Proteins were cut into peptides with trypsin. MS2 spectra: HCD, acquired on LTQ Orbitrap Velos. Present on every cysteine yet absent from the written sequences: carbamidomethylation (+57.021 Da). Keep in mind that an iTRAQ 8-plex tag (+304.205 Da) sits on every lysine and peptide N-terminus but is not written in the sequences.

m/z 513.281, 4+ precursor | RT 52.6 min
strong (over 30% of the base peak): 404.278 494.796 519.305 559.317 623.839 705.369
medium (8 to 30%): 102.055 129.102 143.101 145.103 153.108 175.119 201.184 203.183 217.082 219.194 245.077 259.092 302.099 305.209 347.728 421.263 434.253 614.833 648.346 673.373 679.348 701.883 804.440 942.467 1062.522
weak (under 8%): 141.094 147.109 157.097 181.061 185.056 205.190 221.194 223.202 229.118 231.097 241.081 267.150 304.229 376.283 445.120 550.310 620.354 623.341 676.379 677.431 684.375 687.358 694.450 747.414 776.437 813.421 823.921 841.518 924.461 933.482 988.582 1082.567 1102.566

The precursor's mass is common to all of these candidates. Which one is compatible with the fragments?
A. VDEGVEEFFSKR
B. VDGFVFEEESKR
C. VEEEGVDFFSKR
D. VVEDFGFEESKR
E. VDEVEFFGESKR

A

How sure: 0.99
Peaks accounted for:
ion	m/z
y1	175.119
y3	694.450
y3(2+)	347.728
y4	841.518
y4(2+)	421.263
y5	988.582
y5(2+)	494.796
y6(2+)	559.317
y7(2+)	623.839
y8(2+)	673.373
y9(2+)	701.883
y11(2+)	823.921
b1	404.278
b2	519.305
b3	648.346
b4	705.369
b5	804.440
b6	933.482
b7	1062.522
y6-H2O(2+)	550.310
y7-H2O(2+)	614.833
b4-H2O	687.358
a1	376.283
a3	620.354
a5	776.437
GV-CO internal	129.102
GV internal	157.097
DE-CO internal	217.082
VE internal	229.118
EE-CO internal	231.097
EE-H2O internal	241.081
DE internal	245.077
EE internal	259.092
DEG internal	302.099
E immonium	102.055
cleaved tag	305.209